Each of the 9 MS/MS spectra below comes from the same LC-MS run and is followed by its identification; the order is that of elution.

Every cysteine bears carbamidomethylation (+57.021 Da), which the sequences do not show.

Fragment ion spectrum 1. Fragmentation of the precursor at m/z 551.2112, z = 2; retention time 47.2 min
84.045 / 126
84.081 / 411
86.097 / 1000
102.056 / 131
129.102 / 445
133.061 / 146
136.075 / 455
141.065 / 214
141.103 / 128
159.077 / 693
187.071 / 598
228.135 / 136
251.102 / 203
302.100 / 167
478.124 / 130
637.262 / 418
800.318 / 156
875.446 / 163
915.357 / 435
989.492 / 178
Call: GEDYDESMR (confidence 90%)
Modifications: none; Elemental formula: C43H64N12O20S; Calculated monoisotopic mass: 1100.4081 Da; Backbone bonds with an ion: 3 of 8; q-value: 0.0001; Precursor neutral mass: 1100.408 Da; Stretches of unproven order: G1-E2, D5-R9
What each peak is: 637.262 y5+, 800.318 y6+, 915.357 y7+, 187.071 b2+, 302.100 b3+, 159.077 a2+, 84.045 imm(E-H2O), 102.056 imm(E), 136.075 imm(Y)

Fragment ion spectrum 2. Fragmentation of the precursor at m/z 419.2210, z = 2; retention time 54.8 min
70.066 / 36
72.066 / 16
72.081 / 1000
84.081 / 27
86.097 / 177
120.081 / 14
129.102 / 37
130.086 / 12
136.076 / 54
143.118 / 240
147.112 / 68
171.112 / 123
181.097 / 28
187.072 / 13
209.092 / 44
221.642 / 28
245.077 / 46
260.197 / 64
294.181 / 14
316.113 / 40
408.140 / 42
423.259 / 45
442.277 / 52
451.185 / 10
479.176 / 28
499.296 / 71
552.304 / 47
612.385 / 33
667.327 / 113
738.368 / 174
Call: VADEYLK (confidence 99%)
Modifications: none; Elemental formula: C38H60N8O13; Calculated monoisotopic mass: 836.4280 Da; Backbone bonds with an ion: 6 of 6; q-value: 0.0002; Precursor neutral mass: 836.427 Da; Stretches of unproven order: none
What each peak is: 147.112 y1+, 260.197 y2+, 423.259 y3+, 552.304 y4+, 667.327 y5+, 738.368 y6+, 171.112 b2+, 129.102 y1-H2O+, 130.086 y1-NH3+, 143.118 a2+, 187.072 int AD, 245.077 int DE, 316.113 int ADE, 408.140 int DEY, 479.176 int ADEY, 72.081 imm(V), 84.081 imm(K-NH3), 86.097 imm(L/I), 136.076 imm(Y)

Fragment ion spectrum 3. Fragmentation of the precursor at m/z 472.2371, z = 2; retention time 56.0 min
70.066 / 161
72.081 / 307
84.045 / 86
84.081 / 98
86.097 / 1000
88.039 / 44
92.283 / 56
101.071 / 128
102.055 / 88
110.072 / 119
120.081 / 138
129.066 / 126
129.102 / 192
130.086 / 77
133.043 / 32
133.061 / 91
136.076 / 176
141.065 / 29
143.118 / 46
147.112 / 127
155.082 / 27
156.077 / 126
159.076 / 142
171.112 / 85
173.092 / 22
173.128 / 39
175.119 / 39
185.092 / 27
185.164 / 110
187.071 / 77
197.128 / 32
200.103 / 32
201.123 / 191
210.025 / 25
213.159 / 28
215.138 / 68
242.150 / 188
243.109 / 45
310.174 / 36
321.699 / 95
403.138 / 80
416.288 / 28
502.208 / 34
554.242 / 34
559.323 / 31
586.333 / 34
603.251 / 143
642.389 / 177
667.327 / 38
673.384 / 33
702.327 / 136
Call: QLVMAASSH (confidence 95%)
Modifications: none; Elemental formula: C39H66N12O13S; Calculated monoisotopic mass: 942.4593 Da; Backbone bonds with an ion: 4 of 8; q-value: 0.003; Precursor neutral mass: 942.460 Da; Stretches of unproven order: Q1-L2, M4-S7
What each peak is: 156.077 y1+, 243.109 y2+, 603.251 y6+, 702.327 y7+, 242.150 b2+, 101.071 a1+, 141.065 int AS-H2O, 159.076 int AS, 185.164 int LV-CO, 213.159 int LV, 72.081 imm(V), 84.045 imm(Q-NH3), 86.097 imm(L/I), 110.072 imm(H)

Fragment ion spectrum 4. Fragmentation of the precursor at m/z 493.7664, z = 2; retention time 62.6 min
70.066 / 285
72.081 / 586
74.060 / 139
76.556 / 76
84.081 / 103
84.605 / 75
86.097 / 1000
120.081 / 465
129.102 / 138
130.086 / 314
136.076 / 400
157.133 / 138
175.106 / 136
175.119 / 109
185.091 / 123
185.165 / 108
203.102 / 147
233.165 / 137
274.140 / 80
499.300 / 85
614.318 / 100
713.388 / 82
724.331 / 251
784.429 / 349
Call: TTAVDNLPR (confidence 99%)
Modifications: none; Elemental formula: C41H71N13O15; Calculated monoisotopic mass: 985.5193 Da; Backbone bonds with an ion: 5 of 8; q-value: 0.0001; Precursor neutral mass: 985.518 Da; Stretches of unproven order: N6-P8
What each peak is: 175.119 y1+, 499.300 y4+, 614.318 y5+, 713.388 y6+, 784.429 y7+, 203.102 b2+, 274.140 b3+, 185.091 b2-H2O+, 74.060 a1+, 175.106 a2+, 70.066 imm(P), 72.081 imm(V), 86.097 imm(L/I)

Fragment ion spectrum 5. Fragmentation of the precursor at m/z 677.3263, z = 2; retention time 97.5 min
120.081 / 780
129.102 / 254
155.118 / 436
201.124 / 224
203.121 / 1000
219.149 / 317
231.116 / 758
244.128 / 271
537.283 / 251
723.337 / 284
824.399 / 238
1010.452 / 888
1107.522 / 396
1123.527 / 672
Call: VMIDATGESQFR (confidence 90%)
Modifications: none; Elemental formula: C57H92N16O20S; Calculated monoisotopic mass: 1352.6395 Da; Backbone bonds with an ion: 5 of 11; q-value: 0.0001; Precursor neutral mass: 1352.638 Da; Stretches of unproven order: V1-M2, D4-A5, G7-E8, S9-R12
What each peak is: 537.283 y4+, 723.337 y6+, 824.399 y7+, 1010.452 y9+, 1123.527 y10+, 231.116 b2+, 203.121 a2+, 120.081 imm(F)

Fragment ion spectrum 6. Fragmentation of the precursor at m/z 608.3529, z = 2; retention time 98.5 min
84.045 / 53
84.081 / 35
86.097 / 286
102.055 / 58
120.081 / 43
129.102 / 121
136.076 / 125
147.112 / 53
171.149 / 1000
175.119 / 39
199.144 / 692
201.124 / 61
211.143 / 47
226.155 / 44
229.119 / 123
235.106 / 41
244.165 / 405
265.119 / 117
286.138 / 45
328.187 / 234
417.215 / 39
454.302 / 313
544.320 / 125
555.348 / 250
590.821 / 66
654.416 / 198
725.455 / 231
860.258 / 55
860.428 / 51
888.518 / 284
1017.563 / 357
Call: VVEYAVTPLPK (confidence 99%)
Modifications: none; Elemental formula: C58H94N12O16; Calculated monoisotopic mass: 1214.6911 Da; Backbone bonds with an ion: 8 of 10; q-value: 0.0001; Precursor neutral mass: 1214.691 Da; Stretches of unproven order: P8-L9
What each peak is: 147.112 y1+, 244.165 y2+, 454.302 y4+, 555.348 y5+, 654.416 y6+, 725.455 y7+, 888.518 y8+, 1017.563 y9+, 199.144 b2+, 328.187 b3+, 129.102 y1-H2O+, 226.155 y2-H2O+, 171.149 a2+, 201.124 int VT, 211.143 int PL, 229.119 int VE, 235.106 int YA, 84.045 imm(E-H2O), 84.081 imm(K-NH3), 86.097 imm(L/I), 102.055 imm(E), 136.076 imm(Y)

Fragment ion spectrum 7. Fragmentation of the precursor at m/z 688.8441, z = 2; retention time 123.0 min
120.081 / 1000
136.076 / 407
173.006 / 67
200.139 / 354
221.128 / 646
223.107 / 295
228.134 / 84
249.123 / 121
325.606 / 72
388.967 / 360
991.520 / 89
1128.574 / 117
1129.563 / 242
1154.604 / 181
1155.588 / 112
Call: TFSTVRPTTYFG (confidence 90%)
Modifications: none; Elemental formula: C64H93N15O19; Calculated monoisotopic mass: 1375.6772 Da; Backbone bonds with an ion: 3 of 11; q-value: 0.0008; Precursor neutral mass: 1375.674 Da; Stretches of unproven order: T1-F2, S3-T9, F11-G12
What each peak is: 223.107 y2+, 1128.574 y10+, 249.123 b2+, 991.520 b9+, 1154.604 b10+, 221.128 a2+, 120.081 imm(F), 136.076 imm(Y)

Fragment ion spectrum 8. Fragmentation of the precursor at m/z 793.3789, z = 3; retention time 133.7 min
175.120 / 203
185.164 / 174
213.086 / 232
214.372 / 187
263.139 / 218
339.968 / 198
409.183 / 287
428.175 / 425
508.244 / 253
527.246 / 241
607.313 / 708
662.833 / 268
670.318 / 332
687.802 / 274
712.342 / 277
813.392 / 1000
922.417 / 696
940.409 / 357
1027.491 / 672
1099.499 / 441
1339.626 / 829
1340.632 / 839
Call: AAHEVVMDSVPSQDVTAYTAMR (confidence 90%)
Modifications: none; Elemental formula: C100H160N28O35S2; Calculated monoisotopic mass: 2377.1042 Da; Backbone bonds with an ion: 9 of 21; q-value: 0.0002; Precursor neutral mass: 2377.115 Da; Stretches of unproven order: A1-E4, M7-S9, P11-Q13, D14-V15, A17-M21
What each peak is: 175.120 y1+, 712.342 y6+, 813.392 y7+, 1027.491 y9+, 1339.626 y12+, 670.318 y12++, 409.183 b4+, 508.244 b5+, 607.313 b6+, 940.409 b9+, 922.417 b9-H2O+, 428.175 int PSQD, 527.246 int PSQDV, 1340.632 y12+ M+1

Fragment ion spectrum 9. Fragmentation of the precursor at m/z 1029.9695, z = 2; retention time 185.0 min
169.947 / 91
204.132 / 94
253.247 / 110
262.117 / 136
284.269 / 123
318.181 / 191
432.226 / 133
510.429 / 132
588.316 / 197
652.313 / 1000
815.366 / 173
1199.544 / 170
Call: VAFNPEMAGEVFDPM[Oxidation]GFGK (confidence 90%)
Modifications: oxidation on M15; Elemental formula: C93H135N21O28S2; Calculated monoisotopic mass: 2057.9227 Da; Backbone bonds with an ion: 5 of 18; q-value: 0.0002; Precursor neutral mass: 2057.924 Da; Stretches of unproven order: V1-F3, P5-A8, G9-D13, P14-F17, G18-K19
What each peak is: 204.132 y2+, 652.313 y6+, 1199.544 y11+, 318.181 b3+, 432.226 b4+, 588.316 y6-CH4SO+, 262.117 int FN

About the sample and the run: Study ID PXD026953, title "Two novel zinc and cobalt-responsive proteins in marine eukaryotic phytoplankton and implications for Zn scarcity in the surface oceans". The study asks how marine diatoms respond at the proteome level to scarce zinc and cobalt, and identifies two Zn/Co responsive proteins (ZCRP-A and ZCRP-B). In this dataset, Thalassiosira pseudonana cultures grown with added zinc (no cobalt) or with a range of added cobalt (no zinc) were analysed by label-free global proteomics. Experimental condition: organism: Thalassiosira pseudonana; strain: CCMP1335; material: whole cells; treatment: zinc added (no cobalt); time: log phase; medium: EDTA-buffered trace metal seawater medium. Enzyme: trypsin. The spectra were recorded on Q Exactive.